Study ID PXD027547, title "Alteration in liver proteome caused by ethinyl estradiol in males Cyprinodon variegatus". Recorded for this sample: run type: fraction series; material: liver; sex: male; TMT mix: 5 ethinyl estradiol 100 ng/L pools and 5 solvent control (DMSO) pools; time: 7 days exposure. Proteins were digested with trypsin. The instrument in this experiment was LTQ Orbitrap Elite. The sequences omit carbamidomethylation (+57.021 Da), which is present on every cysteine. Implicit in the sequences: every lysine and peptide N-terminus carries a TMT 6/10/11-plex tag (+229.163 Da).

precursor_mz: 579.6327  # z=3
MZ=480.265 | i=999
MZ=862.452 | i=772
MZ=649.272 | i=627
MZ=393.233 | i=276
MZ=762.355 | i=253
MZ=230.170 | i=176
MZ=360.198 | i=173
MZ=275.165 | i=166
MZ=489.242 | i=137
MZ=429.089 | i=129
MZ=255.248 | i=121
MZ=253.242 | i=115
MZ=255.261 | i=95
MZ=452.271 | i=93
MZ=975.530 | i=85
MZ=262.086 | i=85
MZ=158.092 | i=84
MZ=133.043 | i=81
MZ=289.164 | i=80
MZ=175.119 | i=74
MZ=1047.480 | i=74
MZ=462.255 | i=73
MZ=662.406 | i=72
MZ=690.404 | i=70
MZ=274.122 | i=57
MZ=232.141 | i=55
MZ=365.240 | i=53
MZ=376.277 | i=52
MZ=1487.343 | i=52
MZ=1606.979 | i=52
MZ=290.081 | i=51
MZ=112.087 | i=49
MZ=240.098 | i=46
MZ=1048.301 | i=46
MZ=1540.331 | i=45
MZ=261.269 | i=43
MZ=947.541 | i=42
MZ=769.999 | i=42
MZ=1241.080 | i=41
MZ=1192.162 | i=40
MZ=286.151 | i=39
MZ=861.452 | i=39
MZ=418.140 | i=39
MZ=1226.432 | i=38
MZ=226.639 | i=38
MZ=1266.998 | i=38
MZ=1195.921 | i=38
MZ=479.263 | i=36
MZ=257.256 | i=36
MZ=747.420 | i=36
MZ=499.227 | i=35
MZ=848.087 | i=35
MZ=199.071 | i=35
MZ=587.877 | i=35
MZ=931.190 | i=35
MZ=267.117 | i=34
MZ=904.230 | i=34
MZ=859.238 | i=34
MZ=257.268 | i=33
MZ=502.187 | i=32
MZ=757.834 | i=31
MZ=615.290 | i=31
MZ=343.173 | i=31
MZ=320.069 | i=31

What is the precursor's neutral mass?
1735.876 Da [(m/z − 1.00728) × 3].

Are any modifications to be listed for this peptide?
None to report.

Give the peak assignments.
175.119	y1+
232.141	y2+
360.198	y3+
489.242	y4+
649.272	y5+
762.355	y6+
1047.480	y9+
393.233	b1+
480.265	b2+
690.404	b4+
747.420	b5+
862.452	b6+
975.530	b7+
158.092	y1-NH3+
343.173	y3-NH3+
462.255	b2-H2O+
365.240	a1+
452.271	a2+
662.406	a4+
947.541	a7+
262.086	internal CE-CO
274.122	internal LC
290.081	internal CE
418.140	internal CEQ
112.087	immonium R-NH3
133.043	immonium C(cam)
230.170	intact tag

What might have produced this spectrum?
YSPLGDLLCEQGR
ID confidence: very high, 99%

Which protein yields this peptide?
Peroxisomal bifunctional enzyme (A0A3Q2CEX9), residues 568 to 580; number of other genes with the same peptide: 1.

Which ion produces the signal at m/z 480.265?
m/z 480.265 is labelled b2+, which refers to the first 2 residues (YS), charge 1+.

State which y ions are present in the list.
y1, y2, y3, y4, y5, y6 and y9.